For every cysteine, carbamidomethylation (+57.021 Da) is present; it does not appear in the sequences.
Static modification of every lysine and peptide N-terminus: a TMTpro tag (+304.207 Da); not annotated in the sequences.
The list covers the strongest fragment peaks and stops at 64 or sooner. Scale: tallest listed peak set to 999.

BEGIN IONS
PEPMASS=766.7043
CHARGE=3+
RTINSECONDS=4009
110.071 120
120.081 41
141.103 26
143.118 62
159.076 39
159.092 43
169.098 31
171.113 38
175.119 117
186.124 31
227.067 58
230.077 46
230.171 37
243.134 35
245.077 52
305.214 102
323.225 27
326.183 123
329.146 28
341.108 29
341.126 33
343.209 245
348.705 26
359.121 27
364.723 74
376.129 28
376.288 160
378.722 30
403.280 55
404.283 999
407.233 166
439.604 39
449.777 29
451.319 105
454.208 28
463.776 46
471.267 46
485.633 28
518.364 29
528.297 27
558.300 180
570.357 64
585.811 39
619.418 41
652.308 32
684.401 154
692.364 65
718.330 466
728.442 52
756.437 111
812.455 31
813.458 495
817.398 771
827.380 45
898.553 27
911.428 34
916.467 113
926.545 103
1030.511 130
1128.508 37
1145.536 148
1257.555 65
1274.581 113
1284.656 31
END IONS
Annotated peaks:
y1 +R 175.119
y3 +PA 343.209
y4 +Q 471.267
y5 +S 558.300
y6 +C 718.330
y7 +V 817.398
y8 +V 916.467
y9 +N 1030.511
y10 +D 1145.536
y11 +E 1274.581
b1 +V 404.283
b5 911.428
y3-NH3 326.183
y10-NH3 1128.508
y11-NH3 1257.555
b3-H3PO4 570.357
b4-H3PO4 756.437
b5-H3PO4 813.458
b6-H3PO4 926.545
b9-H3PO4 1284.656
a1 376.288
internal PA-CO 141.103
internal GL-CO 143.118
internal PA 169.098
internal GL 171.113
internal ED-H2O 227.067
internal DN 230.077
internal LE 243.134
internal ED 245.077
internal DNV 329.146
internal EDN-H2O 341.108
internal EDN 359.121
internal CSQ 376.129
W immonium 159.092
tag ion 305.214
Call: VPS(ph)WGLEDNVVCSQPAR (confident)
Molecular formula: C90[13C]7H154N25[15N]2O33PS; Error: +3.2 ppm; Intensity explained: 77%; Backbone bonds with an ion: 12 of 16; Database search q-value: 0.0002; Protein: Tax1-binding protein 1 (TAX1BP1, Q86VP1); Residues: 664-680; Organism: Homo sapiens; Stretches of unproven order: P2-G5, P15-A16

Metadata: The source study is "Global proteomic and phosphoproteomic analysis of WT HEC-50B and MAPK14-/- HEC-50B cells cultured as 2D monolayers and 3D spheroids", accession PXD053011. Source organism: Homo sapiens. The sample: strain: HEC-50B; material: cells; time: 12 days culture; extract: phosphopeptides (Fe-NTA enrichment); mixed conditions: wild type and MAPK14 knockout, 2D monolayer and 3D spheroid; fraction: 4. The digestion used trypsin. Fragmentation by HCD; spectra measured on Orbitrap Exploris 480.